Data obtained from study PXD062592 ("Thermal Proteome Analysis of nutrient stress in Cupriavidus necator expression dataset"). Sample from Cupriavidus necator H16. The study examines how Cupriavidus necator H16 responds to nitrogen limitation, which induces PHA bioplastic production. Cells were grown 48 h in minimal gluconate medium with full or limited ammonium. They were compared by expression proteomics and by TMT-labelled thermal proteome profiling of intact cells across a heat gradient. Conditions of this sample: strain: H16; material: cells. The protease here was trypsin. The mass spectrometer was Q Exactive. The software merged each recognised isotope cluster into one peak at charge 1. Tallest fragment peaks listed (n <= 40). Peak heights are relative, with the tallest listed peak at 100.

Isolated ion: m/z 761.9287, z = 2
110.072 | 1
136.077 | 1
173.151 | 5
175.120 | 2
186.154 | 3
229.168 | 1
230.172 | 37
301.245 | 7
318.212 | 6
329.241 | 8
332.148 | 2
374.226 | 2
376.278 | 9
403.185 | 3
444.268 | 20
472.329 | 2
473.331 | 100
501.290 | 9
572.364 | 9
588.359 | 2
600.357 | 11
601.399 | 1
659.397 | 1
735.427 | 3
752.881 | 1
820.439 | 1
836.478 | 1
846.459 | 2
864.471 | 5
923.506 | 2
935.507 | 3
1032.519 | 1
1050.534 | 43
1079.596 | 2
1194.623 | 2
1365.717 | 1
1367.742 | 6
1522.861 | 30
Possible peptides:
1. [TMT6plex]-VDGVYTADPK[TMT6plex] (0.99)
Chemical formula: C63[13C]8H113N13[15N]2O21; Share of listed intensity explained: 88%; Bond coverage: 8 of 9; Protein: Uridylate kinase (pyrH, Q0KA18); Location: 162-171
Annotation:
immonium Y	136.077
tag ion	230.172
a(1)	301.245
b(1)	329.241
y(1)	376.278
b(2)	444.268
y(2)	473.331
b(3)	501.290
a(4)	572.364
y(3)	588.359
b(4)	600.357
y(4)	659.397
a(6)	836.478
b(6)-H2O	846.459
b(6)	864.471
y(6)	923.506
b(7)	935.507
b(8)-H2O	1032.519
b(8)	1050.534
y(8)	1079.596
y(9)	1194.623
parent	1522.861